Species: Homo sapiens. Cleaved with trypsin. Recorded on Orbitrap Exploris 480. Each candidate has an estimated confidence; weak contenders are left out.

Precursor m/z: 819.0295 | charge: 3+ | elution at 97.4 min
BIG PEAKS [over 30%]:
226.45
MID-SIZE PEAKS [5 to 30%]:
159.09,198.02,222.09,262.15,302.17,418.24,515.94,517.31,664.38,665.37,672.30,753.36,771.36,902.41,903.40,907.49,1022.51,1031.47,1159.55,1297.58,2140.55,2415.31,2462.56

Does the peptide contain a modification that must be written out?
Yes, this peptide has carbamidomethylation on C11.

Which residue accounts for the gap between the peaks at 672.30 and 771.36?
The gap amounts to 99.06; the matching residue is valine (V) at residue mass 99.07.

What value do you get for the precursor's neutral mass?
Applying (m/z − 1.00728) × 3 yields 2454.067 Da.

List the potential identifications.
EGDRVDVMQQC[Carbamidomethyl]DDGWFVGVSR, probability 99%

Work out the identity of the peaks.
159.09: W immonium, 262.15: y2+, 418.24: y4+, 517.31: y5+, 664.38: y6+, 672.30: b6+, 753.36: b7-H2O+, 771.36: b7+, 902.41: b8+, 907.49: y8+, 1022.51: y9+, 1297.58: y11+

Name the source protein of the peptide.
Vinexin (SORBS3, O60504), residues 635 to 655.

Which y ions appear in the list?
y2, y4, y5, y6, y8, y9 and y11.

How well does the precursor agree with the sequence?
Theoretical m/z = 819.0304, thus error = -1.0 ppm.

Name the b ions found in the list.
b6, b7 and b8.